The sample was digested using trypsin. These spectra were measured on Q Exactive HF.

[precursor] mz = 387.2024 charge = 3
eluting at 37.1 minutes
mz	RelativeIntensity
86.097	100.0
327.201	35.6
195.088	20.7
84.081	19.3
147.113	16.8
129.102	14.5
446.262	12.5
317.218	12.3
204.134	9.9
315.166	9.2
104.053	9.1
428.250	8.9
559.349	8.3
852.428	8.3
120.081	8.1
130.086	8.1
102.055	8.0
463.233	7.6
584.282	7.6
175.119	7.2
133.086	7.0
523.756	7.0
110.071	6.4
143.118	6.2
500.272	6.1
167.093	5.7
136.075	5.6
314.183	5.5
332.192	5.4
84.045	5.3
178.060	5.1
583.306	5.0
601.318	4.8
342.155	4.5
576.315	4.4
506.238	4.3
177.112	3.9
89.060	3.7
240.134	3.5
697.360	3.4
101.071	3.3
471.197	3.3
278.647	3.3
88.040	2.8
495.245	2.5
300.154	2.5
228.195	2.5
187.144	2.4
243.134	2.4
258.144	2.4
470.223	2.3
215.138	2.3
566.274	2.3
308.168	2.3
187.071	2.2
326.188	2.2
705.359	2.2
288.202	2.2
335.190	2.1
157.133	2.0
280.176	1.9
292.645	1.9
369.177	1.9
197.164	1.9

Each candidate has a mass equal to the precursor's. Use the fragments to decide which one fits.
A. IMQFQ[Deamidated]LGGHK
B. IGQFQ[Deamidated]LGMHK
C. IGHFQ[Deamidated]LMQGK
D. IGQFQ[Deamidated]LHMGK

It's C: IGHFQ[Deamidated]LMQGK. For the b and y ions, the match counts are 2 for A, 3 for B, 13 for C and 4 for D.

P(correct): 0.99
Fragment annotation: 84.045 Imm-Q-NH3; 84.081 Imm-K-NH3; 86.097 Imm-L/I; 101.071 Imm-Q; 104.053 Imm-M; 110.071 Imm-H; 120.081 Imm-F; 129.102 y1-H2O; 130.086 y1-NH3; 143.118 a2; 147.113 y1; 167.093 internal GH-CO; 195.088 internal GH; 204.134 y2; 215.138 internal Q[Deamidated]L-CO; 243.134 internal Q[Deamidated]L; 280.176 a3; 292.645 b5^2; 308.168 b3; 314.183 y3-H2O; 315.166 y3-NH3; 332.192 y3; 342.155 internal GHF; 463.233 y4; 470.223 b8-NH3^2; 471.197 internal GHFQ[Deamidated]; 495.245 y8^2; 523.756 y9^2; 566.274 b5-H2O; 576.315 y5; 584.282 b5; 697.360 b6; 705.359 y6; 852.428 y7